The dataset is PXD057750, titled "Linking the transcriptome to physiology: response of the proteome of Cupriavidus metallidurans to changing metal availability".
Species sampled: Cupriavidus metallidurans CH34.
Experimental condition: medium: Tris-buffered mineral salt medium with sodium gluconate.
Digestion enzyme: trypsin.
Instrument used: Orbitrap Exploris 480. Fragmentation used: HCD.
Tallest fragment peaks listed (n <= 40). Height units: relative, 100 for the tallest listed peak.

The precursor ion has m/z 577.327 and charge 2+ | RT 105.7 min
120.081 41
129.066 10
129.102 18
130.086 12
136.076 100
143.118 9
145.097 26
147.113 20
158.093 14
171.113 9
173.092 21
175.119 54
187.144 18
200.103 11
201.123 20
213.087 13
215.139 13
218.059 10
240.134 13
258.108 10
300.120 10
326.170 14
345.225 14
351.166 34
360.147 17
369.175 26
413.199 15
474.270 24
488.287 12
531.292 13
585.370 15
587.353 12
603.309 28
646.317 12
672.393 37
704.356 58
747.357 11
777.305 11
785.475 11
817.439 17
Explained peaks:
mz,ion
129.102,y1-18
130.086,y1-17
147.113,y1
240.134,a3
351.166,b4-18
369.175,b4
672.393,y6
785.475,y7
Candidate: [-17.0265]-QGVTLSPDLIK
P(correct): 90%
Other possibilities: none close
Mods: cyclisation to pyroglutamate on the N-terminus | Formula: C52H88N12O17 | Intensity explained: 20% | Bonds covered: 3 of 10 | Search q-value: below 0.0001 | Protein: ABC transporter, periplasmic substrate-binding protein (Rmet_1211, Q1LP29) | Position in protein: 306-316 | Precursor neutral mass: 1152.639 Da
Probably mixed in: TAEQFTAYLTEEVAR [z=3] - b2 173.092, y1 175.119, y3 345.225, y4 474.270, y5 603.309, y6 704.356, y7 817.439